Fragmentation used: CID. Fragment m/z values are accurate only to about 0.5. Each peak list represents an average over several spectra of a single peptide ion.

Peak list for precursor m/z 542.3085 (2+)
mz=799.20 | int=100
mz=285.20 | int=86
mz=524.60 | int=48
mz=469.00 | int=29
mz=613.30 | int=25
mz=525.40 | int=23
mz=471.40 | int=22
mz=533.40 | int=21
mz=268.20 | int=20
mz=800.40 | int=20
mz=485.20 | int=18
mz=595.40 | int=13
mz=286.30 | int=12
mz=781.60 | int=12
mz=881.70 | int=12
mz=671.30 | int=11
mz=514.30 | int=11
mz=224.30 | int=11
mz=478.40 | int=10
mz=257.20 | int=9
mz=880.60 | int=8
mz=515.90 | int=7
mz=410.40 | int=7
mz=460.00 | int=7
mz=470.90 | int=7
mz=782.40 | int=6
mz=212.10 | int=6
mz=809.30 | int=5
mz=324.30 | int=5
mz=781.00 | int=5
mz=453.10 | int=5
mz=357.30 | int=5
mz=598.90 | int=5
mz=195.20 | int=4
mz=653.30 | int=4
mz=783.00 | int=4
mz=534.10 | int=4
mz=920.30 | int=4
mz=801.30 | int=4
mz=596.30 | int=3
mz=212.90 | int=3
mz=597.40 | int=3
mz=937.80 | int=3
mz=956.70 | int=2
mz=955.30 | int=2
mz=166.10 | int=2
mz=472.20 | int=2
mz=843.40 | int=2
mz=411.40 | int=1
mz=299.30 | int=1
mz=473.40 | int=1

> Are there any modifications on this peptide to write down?
No modification to report.

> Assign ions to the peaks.
* 257.20 = a2 or y3-H2O
* 285.20 = b2
* 453.10 = b3-H2O
* 469.00 = y8^2 or b8^2
* 471.40 = b3
* 472.20 = b3 iso1
* 485.20 = y5
* 533.40 = precursor-H2O^2
* 613.30 = y6
* 799.20 = y7
* 809.30 = b6
* 920.30 = b8-NH3

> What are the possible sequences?
1. FHWKPLAGK: almost certain

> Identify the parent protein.
Catalase HPII (katE, P21179), residues 291 to 299.

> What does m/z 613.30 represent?
The peak at m/z 613.30 is the ion y6, which here means the last 6 residues (KPLAGK), charge 1+.

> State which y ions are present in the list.
y5, y6 and y7.

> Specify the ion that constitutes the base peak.
The annotation at m/z 799.20 is y7, which stands for the last 7 residues (WKPLAGK), charge 1+.